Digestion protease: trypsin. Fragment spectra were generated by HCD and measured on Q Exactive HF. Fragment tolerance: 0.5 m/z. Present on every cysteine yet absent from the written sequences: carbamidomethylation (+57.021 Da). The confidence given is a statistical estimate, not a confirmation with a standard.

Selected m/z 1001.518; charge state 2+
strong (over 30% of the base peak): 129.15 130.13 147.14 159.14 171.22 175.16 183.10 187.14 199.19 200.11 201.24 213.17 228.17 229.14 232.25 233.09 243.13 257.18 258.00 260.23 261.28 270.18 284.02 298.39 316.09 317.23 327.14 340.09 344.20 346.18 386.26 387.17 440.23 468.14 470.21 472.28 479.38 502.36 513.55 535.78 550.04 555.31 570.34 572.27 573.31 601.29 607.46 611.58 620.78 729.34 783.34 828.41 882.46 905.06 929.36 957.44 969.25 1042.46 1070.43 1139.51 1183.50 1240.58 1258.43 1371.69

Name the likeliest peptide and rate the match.
* ERGEEQVELSTIEELIK: almost certain, 99%

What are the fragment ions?
- 957.44: b8
- 147.14: y1
- 260.23: y2
- 129.15: y1-H2O
- 1240.58: b11-H2O
- 502.36: y4
- 729.34: b6
- 828.41: b7
- 1371.69: b12
- 1139.51: b10-H2O
- 601.29: b5
- 472.28: b4

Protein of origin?
Phospholipid transfer protein C2CD2L (C2CD2L, O14523), residues 227 to 243.

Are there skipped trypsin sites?
It contains 1, located after R2.

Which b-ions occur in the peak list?
b4, b5, b6, b7, b8 and b12.

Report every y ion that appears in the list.
y1, y2 and y4.